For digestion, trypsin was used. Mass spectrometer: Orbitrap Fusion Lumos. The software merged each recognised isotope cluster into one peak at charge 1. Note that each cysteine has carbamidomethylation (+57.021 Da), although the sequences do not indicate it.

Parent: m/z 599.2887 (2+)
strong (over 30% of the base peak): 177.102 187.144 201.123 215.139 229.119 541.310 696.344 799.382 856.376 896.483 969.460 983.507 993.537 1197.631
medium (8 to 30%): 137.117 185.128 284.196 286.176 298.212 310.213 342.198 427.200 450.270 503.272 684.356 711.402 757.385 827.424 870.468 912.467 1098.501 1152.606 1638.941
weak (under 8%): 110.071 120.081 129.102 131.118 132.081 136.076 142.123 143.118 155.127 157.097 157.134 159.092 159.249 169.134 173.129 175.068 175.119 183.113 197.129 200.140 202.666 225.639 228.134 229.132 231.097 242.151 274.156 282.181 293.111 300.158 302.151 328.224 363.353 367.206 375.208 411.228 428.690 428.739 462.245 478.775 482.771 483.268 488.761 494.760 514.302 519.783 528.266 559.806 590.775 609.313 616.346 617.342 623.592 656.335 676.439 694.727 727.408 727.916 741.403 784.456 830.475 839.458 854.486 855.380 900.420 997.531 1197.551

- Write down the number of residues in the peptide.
  It has 10 residues.

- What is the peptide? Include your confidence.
  VELCSFSGYK[Label:13C(6)15N(2)]
Confidence: 0.99
Next best: nothing close

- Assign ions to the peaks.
  immonium F at 120.081 | immonium Y at 136.076 | y1-H2O at 137.117 | y1 at 155.127 | a2 at 201.123 | b2 at 229.119 | b3 at 342.198 | y3 at 375.208 | y7^2 at 428.690 | y4 at 462.245 | precursor-NH3^2 at 590.775 | y5 at 609.313 | y6 at 696.344 | y7 at 856.376 | y8 at 969.460 | y9 at 1098.501

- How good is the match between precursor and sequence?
  Calc. m/z 599.2886, error +0.1 ppm.

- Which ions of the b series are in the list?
  b2 and b3.

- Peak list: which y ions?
  y1, y3, y4, y5, y6, y7, y8 and y9.

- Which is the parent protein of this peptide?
  Large ribosomal subunit protein eL24 (RPL24, P83731), residues 3 to 12.